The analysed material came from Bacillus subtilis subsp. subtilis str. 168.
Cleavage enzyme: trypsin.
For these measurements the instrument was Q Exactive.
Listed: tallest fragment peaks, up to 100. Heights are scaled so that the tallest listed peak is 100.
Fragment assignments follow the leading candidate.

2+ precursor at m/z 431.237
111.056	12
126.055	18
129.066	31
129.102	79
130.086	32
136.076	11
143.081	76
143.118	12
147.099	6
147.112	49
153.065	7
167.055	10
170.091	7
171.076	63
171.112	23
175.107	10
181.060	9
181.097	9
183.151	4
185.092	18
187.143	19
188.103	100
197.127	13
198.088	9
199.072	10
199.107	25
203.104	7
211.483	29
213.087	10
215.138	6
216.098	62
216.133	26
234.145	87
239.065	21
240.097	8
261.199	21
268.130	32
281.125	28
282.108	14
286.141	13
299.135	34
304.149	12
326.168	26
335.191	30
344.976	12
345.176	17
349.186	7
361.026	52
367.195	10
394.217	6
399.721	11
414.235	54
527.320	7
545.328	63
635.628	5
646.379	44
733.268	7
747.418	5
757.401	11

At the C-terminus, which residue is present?
K = lysine.

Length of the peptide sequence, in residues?
Its length is 8 residues.

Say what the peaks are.
147.11: y_1 +K
234.15: y_2 +S
335.19: y_3 +T
545.33: y_5 +IP
646.38: y_6 +T
747.42: y_7 +T
216.10: b_2 +NT
129.10: y_1-H2O
130.09: y_1-NH3
216.13: y_2-H2O
414.24: y_4-H2O
527.32: y_5-H2O
198.09: b_2-H2O
199.07: b_2-NH3
299.14: b_3-H2O
188.10: a_2
171.11: int(PT-CO)
175.11: int(TT-CO)
181.10: int(PT-H2O)
185.09: int(TT-H2O)
187.14: int(TI-CO)
197.13: int(TI-H2O)
199.11: int(PT)
203.10: int(TT)
215.14: int(TI)
268.13: int(PTS-H2O)
286.14: int(PTS)

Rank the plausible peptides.
NTTIPTSK (confidence 0.99)

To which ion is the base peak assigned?
For m/z 188.103, the assignment is a_2: the first 2 residues (NT), charge 1+, minus CO.